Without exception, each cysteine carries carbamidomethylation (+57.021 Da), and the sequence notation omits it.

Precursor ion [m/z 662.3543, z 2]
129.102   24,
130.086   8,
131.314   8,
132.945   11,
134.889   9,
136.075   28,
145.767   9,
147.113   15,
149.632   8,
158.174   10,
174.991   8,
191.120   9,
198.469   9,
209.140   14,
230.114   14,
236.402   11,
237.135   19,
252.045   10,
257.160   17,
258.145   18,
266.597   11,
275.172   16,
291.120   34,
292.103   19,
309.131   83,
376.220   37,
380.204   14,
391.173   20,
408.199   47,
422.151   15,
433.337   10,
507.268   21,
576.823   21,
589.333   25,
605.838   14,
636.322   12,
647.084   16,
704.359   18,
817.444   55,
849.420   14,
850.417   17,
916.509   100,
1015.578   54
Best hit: NGHVVLDNVTQK
Posterior probability: 0.99
Monoisotopic mass: 1322.6943 Da; Share of listed intensity explained: 76%; Protein: Chitinase ChiA (chiA, A5FB63); Position in protein: 1229-1240; Peptide ends: one end was not made by the enzyme
Fragment assignments:
* 147.113 = y(1)+
* 275.172 = y(2)+
* 376.220 = y(3)+
* 589.333 = y(5)+
* 704.359 = y(6)+
* 817.444 = y(7)+
* 916.509 = y(8)+
* 1015.578 = y(9)+
* 576.823 = y(10)++
* 309.131 = b(3)+
* 408.199 = b(4)+
* 507.268 = b(5)+
* 849.420 = b(8)+
* 129.102 = y(1)-H2O+
* 130.086 = y(1)-NH3+
* 257.160 = y(2)-H2O+
* 258.145 = y(2)-NH3+
* 291.120 = b(3)-H2O+
* 292.103 = b(3)-NH3+
* 391.173 = b(4)-NH3+
* 380.204 = a(4)+
* 209.140 = internal-HV-CO
* 230.114 = internal-TQ
* 237.135 = internal-HV

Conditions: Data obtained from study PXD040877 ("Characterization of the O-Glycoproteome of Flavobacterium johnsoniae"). Sample organism: Flavobacterium johnsoniae UW101. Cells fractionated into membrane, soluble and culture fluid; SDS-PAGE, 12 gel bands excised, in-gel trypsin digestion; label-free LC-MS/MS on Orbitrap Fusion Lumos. The sample: strain: UW101; extract: SDS-PAGE gel bands, trypsin digest. Peptides were produced with trypsin as the protease. Run on Orbitrap Fusion Lumos.